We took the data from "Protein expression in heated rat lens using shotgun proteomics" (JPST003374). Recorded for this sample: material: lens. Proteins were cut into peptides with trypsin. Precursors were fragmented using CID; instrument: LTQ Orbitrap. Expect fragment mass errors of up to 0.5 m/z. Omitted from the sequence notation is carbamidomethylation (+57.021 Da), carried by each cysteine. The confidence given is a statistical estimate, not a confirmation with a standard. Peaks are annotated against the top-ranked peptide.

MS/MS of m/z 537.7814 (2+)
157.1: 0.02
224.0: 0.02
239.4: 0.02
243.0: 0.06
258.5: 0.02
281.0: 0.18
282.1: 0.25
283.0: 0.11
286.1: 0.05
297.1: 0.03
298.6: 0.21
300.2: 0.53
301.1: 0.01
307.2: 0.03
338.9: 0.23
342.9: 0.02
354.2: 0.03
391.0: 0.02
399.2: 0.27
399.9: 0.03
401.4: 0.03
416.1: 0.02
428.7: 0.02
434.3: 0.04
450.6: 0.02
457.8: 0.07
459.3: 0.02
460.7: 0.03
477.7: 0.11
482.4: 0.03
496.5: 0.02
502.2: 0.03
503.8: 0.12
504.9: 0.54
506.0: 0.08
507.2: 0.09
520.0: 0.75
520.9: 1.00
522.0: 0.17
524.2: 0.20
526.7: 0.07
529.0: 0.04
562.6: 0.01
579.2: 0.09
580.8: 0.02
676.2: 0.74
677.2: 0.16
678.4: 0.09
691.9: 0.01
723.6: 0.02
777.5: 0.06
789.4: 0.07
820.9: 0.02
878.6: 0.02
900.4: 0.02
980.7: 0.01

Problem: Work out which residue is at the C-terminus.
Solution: Arginine, i.e. R.

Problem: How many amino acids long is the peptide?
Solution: 10 residues long.

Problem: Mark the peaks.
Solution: 281.0 y(5)-H2O(2+), 286.1 b(3), 338.9 y(6)(2+), 399.2 b(4), 579.2 y(5), 676.2 y(6), 677.2 y(6) M+1, 789.4 y(7)

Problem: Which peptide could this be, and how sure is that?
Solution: VGELPPGSYR
Probability correct: 0.98
Competing matches: none found

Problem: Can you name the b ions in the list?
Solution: b3 and b4.

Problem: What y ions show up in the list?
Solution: y5, y6 and y7.